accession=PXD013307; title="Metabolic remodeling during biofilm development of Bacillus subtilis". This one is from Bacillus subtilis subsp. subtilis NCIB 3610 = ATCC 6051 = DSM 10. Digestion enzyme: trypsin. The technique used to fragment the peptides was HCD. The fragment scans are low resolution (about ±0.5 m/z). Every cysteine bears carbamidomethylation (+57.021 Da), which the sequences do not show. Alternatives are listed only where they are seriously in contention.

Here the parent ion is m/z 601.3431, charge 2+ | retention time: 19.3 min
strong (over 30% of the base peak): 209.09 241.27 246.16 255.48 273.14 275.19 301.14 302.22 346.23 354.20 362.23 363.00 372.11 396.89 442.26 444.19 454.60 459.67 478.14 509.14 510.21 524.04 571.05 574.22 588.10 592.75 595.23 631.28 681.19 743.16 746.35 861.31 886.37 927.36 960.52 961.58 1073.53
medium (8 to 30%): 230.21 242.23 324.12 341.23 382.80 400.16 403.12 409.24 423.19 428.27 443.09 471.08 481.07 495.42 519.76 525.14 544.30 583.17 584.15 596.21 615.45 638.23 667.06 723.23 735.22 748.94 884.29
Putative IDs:
1. KLVDDGDIAKK	0.99
Modifications: none
Molecular formula: C52H92N14O18
Calculated mass: 1200.6714 Da
Mass error: +0.2 ppm
Share of listed intensity explained: 24%
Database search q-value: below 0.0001
Protein match: Putative ABC transporter substrate-binding lipoprotein YvgL (yvgL, O32208)
Position in protein: 97-107
Order not fixed by the main ion series: none
Ions assigned:
960.52,y9
574.22,y5
1073.53,y10
861.31,y8
746.35,y7
743.16,b7
961.58,y9 M+1
275.19,y2
927.36,b9
631.28,y6
346.23,y3
428.27,a4
481.07,y9++
341.23,b3
324.12,b3-NH3